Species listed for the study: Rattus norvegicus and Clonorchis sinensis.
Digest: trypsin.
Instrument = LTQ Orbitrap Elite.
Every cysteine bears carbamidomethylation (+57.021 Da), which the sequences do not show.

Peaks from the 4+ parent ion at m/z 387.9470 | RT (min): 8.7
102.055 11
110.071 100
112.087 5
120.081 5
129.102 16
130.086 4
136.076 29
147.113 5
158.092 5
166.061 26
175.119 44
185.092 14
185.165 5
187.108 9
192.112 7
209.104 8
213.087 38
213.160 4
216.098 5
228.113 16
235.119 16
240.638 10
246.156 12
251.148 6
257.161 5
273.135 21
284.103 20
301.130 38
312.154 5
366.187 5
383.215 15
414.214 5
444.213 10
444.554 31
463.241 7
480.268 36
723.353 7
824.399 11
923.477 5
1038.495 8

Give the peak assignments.
175.119 [y1 +R], 246.156 [y2 +A], 383.215 [y3 +H], 192.112 [y3^2], 480.268 [y4 +P], 240.638 [y4^2], 723.353 [y6 +NE], 824.399 [y7 +T], 923.477 [y8 +V], 1038.495 [y9 +D], 414.214 [b3 +LYH], 158.092 [y1-NH3], 366.187 [y3-NH3], 463.241 [y4-NH3], 185.092 [PD-CO internal], 209.104 [HA internal], 213.087 [PD internal], 216.098 [TN internal], 235.119 [HP internal], 273.135 [YH-CO internal], 301.130 [YH internal], 312.154 [PDV internal], 102.055 [imm(E)], 110.071 [imm(H)], 112.087 [imm(R-NH3)], 136.076 [imm(Y)]

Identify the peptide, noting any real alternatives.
{"LYHPDVTNEPHAR": "99%"}

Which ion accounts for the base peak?
What appears at m/z 110.071 is imm(H), namely the immonium ion of histidine.